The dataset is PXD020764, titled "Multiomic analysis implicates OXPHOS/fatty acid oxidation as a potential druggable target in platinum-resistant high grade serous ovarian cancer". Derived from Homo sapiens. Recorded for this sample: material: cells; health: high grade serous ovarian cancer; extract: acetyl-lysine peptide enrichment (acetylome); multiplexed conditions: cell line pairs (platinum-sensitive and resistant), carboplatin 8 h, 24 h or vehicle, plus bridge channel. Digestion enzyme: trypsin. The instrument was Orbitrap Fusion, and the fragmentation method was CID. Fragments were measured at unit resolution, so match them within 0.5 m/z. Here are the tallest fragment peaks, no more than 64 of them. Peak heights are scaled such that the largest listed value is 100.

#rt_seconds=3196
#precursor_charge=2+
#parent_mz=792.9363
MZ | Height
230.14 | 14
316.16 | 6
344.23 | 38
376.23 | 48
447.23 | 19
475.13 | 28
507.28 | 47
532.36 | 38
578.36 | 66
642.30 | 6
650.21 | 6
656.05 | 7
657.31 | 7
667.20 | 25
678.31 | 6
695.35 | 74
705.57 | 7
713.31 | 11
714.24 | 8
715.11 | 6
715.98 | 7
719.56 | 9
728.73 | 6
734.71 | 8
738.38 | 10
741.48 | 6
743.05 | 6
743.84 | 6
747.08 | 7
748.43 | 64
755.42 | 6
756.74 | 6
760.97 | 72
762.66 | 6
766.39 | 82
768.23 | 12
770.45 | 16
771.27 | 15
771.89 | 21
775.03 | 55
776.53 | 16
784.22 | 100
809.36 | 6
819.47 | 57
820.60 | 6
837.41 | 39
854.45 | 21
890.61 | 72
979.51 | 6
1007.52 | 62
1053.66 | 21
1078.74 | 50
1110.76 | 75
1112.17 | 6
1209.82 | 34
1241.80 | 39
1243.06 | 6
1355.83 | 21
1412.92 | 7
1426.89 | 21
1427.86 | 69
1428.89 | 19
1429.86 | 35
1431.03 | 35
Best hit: [TMT6plex]-NMGYAAK[Acetyl]AMK[TMT6plex]
Match confidence: secure
Modifications: a TMT 6/10/11-plex tag on the N-terminus, acetylation on K7 and a TMT 6/10/11-plex tag on K10
Formula: C64[13C]8H119N15[15N]2O18S2
Theoretical neutral mass: 1583.8570 Da
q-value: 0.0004
Protein: Charged multivesicular body protein 4b (CHMP4B, Q9H444)
Position in protein: 108-117
Taxon: Homo sapiens
Assigned peaks:
316.16  a1
344.23  b1
376.23  y1
447.23  a2
475.13  b2
507.28  y2
532.36  b3
578.36  y3
678.31  b4-17
695.35  b4
738.38  a5
748.43  y4
766.39  b5
784.22  parent-18^2
809.36  a6
819.47  y5
820.60  y5 M+1
837.41  b6
890.61  y6
979.51  a7
1007.52  b7
1053.66  y7
1110.76  y8
1241.80  y9